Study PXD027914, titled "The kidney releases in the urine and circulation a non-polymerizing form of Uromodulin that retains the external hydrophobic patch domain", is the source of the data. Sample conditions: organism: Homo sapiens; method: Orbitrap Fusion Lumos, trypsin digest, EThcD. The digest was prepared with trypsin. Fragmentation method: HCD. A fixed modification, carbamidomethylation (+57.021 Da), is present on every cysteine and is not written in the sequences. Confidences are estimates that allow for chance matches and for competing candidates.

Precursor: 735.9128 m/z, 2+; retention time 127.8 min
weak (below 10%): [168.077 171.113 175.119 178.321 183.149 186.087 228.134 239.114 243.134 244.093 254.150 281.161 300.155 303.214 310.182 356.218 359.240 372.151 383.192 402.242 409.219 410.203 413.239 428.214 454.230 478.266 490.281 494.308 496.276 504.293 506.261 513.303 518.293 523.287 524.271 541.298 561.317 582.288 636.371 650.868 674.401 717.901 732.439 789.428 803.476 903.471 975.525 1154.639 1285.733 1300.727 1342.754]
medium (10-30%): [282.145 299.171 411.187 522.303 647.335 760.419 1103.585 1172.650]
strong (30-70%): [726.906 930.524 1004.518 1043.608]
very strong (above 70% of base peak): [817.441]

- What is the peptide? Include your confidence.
  QGLELLGLETLER (99%)

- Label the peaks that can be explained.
  y7: 817.441
y8: 930.524
precursor-H2O^2+: 726.906
y9: 1043.608
y10: 1172.650
b4-NH3: 411.187
y9^2+: 522.303
b3: 299.171
y5: 647.335
b3-NH3: 282.145
y6: 760.419
y1: 175.119
b5-NH3: 524.271
internal LE: 243.134
b4-H2O: 410.203
y4: 518.293
b2: 186.087
b4: 428.214
y7^2+: 409.219
y11: 1285.733
y12: 1342.754
b5: 541.298
b2-H2O: 168.077
internal GLE: 300.155
b5-H2O: 523.287
internal GLEL: 413.239
internal LEL: 356.218
b6-H2O: 636.371
b3-H2O: 281.161
y9-H2O^2+: 513.303
y10-H2O: 1154.639
internal GL: 171.113
Probably mixed in: HTAVIPIAGDQVTNDIAMALR (3+), giving b2 239.114, y3 359.240, y4 490.281, y5 561.317, y6 674.401, b7 732.439, y7 789.428, b8 803.476, y8 903.471, b10 975.525, y9 1004.518, b11 1103.585